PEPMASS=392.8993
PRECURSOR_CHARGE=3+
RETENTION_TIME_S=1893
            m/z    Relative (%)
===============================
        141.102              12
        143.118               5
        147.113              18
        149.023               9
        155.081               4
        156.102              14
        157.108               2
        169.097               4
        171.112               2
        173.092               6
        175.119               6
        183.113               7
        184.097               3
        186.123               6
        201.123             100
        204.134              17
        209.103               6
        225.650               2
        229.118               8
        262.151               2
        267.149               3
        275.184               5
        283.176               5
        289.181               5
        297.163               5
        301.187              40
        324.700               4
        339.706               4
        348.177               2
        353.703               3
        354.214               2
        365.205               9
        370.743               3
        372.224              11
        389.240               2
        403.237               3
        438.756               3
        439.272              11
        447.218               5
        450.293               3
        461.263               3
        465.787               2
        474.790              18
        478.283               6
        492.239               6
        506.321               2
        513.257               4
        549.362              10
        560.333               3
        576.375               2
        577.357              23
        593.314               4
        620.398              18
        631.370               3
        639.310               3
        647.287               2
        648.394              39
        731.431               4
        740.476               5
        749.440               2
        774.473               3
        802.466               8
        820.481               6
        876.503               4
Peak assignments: 201.123 = a2, 301.187 = y3, 474.790 = y9^2, 147.113 = y1, 204.134 = y2, 141.102 = internal-AP-CO, 439.272 = y8^2, 372.224 = y4, 365.205 = internal-AHR, 229.118 = b2, 209.103 = internal-AH, 186.123 = y2-H2O, 143.118 = internal-VA-CO, 283.176 = y3-H2O, 297.163 = b5^2, 740.476 = y7, 876.503 = b8, 155.081 = internal-PG, 593.314 = b5, 169.097 = internal-AP, 353.703 = b6^2, 370.743 = y7^2, 403.237 = b7^2, 438.756 = b8^2, 506.321 = internal-HRIV, 354.214 = y4-H2O, 171.112 = internal-VA
Putative peptide: DIAHRIVAPGK (prob. 99%)
Modified residues: none; Theoretical neutral mass: 1175.6775 Da; Error: -1.2 ppm; Matched intensity: 57%; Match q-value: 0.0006; Protein match: Fructose-bisphosphate aldolase (ALDOA, A0A3Q2L254); Residues: 62-72; Residues the ladder does not order: D1-I2

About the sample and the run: The biological material was derived from Equus caballus. The study examines systemic proteome changes in early equine pregnancy by comparing blood plasma from pregnant and non-pregnant Thoroughbred mares at day 14 after ovulation. Plasma results were aligned with proteomes of uterine fluid (histotroph) and conceptus yolk sac fluid from 14-day pregnant mares. enzyme=trypsin. Fragmentation was done with HCD.